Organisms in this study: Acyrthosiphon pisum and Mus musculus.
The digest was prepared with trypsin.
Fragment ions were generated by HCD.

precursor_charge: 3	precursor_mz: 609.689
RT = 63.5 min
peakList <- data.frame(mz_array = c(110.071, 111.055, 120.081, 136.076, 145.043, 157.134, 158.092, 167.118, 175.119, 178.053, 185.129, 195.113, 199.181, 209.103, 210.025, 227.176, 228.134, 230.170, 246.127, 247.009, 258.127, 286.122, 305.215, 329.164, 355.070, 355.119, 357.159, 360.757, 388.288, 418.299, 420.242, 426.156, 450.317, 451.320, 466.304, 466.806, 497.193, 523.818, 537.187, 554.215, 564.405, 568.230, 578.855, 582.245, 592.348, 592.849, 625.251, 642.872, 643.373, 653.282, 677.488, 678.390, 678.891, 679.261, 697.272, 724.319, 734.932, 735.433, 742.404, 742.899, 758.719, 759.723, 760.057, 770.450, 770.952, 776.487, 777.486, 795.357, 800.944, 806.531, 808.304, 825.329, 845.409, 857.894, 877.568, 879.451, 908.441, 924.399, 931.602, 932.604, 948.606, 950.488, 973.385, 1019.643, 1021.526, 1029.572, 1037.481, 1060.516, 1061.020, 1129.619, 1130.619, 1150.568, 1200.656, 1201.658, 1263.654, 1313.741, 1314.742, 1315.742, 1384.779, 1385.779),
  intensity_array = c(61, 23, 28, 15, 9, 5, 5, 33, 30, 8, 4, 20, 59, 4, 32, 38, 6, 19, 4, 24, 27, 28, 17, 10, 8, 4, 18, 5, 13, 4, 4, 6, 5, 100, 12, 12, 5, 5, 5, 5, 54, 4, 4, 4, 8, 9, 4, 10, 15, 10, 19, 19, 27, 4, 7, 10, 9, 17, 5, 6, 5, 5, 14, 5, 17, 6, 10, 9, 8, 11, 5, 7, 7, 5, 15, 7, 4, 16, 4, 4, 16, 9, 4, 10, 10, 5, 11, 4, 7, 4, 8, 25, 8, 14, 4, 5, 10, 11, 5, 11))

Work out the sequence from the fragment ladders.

Taking the precursor at m/z 609.689 with its charge of 3+, we get a neutral mass of 1826.045 Da.

y series read C-terminus first; origin at water plus a proton (19.018):
y1 451.320: +432.302 = K(+304.21)
y2 564.405: +113.085 = L/I
y3 677.488: +113.083 = L/I
y4 806.531: +129.043 = E
y5 877.568: +71.037 = A
y6 948.606: +71.038 = A
y7 1019.643: +71.037 = A
Beyond the last y ion, up to the whole peptide (MH+): 807.41 = a gap, left open

b series | from N-terminus | start H+ (1.007):
b2 227.176: +226.169 = a gap consistent with L/I + L/I
b ion 879.451: +652.275 = a gap, left open
b ion 950.488: +71.037 = A
b ion 1021.526: +71.038 = A
b ion 1150.568: +129.042 = E
b ion 1263.654: +113.086 = L/I
From the final b ion to the whole peptide (MH+ minus water): 545.39 = a gap (could be K(+304.21) + L/I, in either order)

Between the cleavages of b 227.176 and y 1019.643, by the precursor mass: 581.24 = a gap, left open

Together the steps give [226.169][581.24]AAAELLK[TMTpro], with each open stretch written as its mass. Leu and Ile weigh the same, so both are written L.

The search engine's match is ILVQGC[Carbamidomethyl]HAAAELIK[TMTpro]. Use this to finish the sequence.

226.169 = IL (calculated 226.168)
581.24 = VQGC[Carbamidomethyl]H (calculated 581.238)
Whole peptide: calculated 1826.041 Da, measured 1826.045.

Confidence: 99%
Peak annotations: y1 (451.320), immonium H (110.071), a2 (199.181), y2 (564.405), b2 (227.176), b11 (1150.568), y3 (677.488), whole tag (305.215), y6 (948.606), y5 (877.568), y4 (806.531), y7 (1019.643), b10 (1021.526), b9 (950.488), y12^2 (800.944), b8 (879.451), y11-17^2 (742.899), internal GC[Carbamidomethyl]HA (426.156), y11-18^2 (742.404), b12 (1263.654), internal GC[Carbamidomethyl]H (355.119), y8^2 (578.855)